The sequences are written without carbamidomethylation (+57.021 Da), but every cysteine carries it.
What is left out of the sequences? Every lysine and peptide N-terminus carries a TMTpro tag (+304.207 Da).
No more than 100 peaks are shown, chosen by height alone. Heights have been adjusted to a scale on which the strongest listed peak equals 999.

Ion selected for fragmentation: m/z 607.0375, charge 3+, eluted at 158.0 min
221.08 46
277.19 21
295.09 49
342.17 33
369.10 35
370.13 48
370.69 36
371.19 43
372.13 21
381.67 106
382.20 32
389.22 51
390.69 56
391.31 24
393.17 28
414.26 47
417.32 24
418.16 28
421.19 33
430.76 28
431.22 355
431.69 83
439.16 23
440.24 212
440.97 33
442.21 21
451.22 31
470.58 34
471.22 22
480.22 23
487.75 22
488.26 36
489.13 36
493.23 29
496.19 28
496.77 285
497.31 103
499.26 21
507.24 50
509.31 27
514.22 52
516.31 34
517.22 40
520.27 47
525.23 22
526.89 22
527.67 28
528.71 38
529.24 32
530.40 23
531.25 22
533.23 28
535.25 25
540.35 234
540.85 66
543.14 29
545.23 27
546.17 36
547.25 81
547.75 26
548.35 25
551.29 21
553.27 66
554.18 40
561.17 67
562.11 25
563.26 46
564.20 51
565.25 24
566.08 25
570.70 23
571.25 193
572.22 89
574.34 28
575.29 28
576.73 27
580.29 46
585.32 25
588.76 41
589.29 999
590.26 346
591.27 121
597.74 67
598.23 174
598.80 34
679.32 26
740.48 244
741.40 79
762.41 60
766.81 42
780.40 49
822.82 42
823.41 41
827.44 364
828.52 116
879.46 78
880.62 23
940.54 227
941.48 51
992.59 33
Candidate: FGAVTVISPLELIR
Certainty: strong, 90%
PTMs: only the fixed ones | Elemental formula: C79[13C]7H144N18[15N]2O22 | Theoretical neutral mass: 1818.0940 Da | Mass error: -1.8 ppm | Share of listed intensity explained: 45% | Backbone bonds with an ion: 8 of 13 | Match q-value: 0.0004 | Source protein: Mitochondrial glutathione transporter SLC25A40 (SLC25A40, Q8TBP6) | Precursor neutral mass: 1818.091 Da
Peaks accounted for:
b6++ 440.24
b7++ 496.77
b2 509.31
b8++ 540.35
y10++ 571.25
b3 580.29
b9++ 589.29
b4 679.32
y6 740.48
y6 isotope 741.40
b5 780.40
y7 827.44
y7 isotope 828.52
b6 879.46
b6 isotope 880.62
y8 940.54
y8 isotope 941.48
b7 992.59

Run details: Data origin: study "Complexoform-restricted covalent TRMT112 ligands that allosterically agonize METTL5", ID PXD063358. The material is from Homo sapiens. The sample: strain: Ramos; material: cells; extract: streptavidin enrichment of probe-labelled proteins (protein-directed ABPP); method: TMT multiplex, MS3, Orbitrap; multiplexed conditions: DMSO or competitors FWG-1A, FWG-1B, FWG-2A, FWG-2B (50 µM, 3 h) followed by alkyne probes FWG-3A, FWG-3B, FWG-4A, FWG-4B (10 µM, 1 h); fraction: 05. The sample was digested using trypsin. MS/MS fragmentation: CID. Fragment masses are of low resolution, good to about 0.5 m/z.